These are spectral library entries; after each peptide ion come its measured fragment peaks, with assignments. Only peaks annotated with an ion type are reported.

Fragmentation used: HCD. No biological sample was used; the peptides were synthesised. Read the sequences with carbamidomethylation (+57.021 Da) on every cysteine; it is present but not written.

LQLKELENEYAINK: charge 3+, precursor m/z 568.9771
129.102 816 y1-H2O
130.087 84 y1-NH3
136.076 401 imm(Y)
147.113 188 y1
214.155 110 a2
225.123 336 b2-NH3
226.082 63 internal EN-H2O
235.108 100 internal YA
242.150 917 b2
242.186 197 internal LK
244.093 130 internal EN
244.129 219 y2-NH3
261.156 999 y2
304.674 73 y5++
353.219 81 internal LKE-H2O
355.235 132 b3
371.230 172 internal LKE
374.240 452 y3
407.156 68 internal NEY
445.277 764 y4
478.193 92 internal NEYA
500.272 75 internal KELE
549.294 79 b9++
594.365 79 b5-H2O
595.349 103 b5-NH3
608.340 875 y5
612.372 178 b5
667.340 91 y11-NH3++
675.850 267 y11++
719.374 76 y6-H2O
723.393 110 y12-H2O++
723.880 131 y12-NH3++
724.384 140 y12-NH3++ iso1
725.463 137 b6
732.392 447 y12++
737.383 277 y6
787.417 148 y13-H2O++
787.911 354 y13-NH3++
796.421 75 y13++
851.427 297 y7
854.501 150 b7
968.540 68 b8
980.470 134 y8
1093.554 111 y9
1097.583 73 b9
1205.576 71 y10-NH3
1222.596 171 y10
Confidence: firm